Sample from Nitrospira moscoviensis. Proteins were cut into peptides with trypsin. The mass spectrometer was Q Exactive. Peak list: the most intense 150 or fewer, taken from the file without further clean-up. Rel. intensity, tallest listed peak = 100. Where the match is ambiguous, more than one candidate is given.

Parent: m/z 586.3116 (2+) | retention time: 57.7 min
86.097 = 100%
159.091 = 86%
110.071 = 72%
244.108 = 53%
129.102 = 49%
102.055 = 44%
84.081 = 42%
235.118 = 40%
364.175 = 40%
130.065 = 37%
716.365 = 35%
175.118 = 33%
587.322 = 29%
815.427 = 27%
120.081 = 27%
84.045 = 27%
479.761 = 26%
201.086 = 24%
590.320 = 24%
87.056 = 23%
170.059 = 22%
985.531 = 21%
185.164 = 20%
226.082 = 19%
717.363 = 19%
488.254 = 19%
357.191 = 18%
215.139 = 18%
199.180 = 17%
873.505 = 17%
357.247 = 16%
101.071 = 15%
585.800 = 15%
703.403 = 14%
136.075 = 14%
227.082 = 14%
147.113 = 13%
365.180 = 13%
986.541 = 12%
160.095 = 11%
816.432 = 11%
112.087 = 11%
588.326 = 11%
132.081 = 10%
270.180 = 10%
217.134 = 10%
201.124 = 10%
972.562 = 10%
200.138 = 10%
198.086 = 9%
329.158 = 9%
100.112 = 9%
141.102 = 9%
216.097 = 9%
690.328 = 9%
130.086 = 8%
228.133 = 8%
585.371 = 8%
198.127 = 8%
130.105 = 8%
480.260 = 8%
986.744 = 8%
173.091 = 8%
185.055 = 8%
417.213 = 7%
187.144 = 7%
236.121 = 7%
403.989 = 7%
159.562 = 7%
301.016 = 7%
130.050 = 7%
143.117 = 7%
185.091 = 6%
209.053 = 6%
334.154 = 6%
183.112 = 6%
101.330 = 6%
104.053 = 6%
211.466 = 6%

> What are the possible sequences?
WGLVEVAAGNR - very high

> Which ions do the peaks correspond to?
y1 175.118, y4 417.213, y5 488.254, y7 716.365, y8 815.427, y10 985.531, b2 244.108, b3 357.191, y3-17 329.158, GLV internal 270.180, Imm-E-18 84.045, Imm-L/I 86.097, Imm-N 87.056, Imm-E 102.055, Imm-R-17 112.087, Imm-W 159.091, Imm-W isotope 160.095, y7 isotope 717.363, y8 isotope 816.432, y10 isotope 986.541

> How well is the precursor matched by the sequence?
Error in ppm: -5.0 (calculated m/z 586.3146).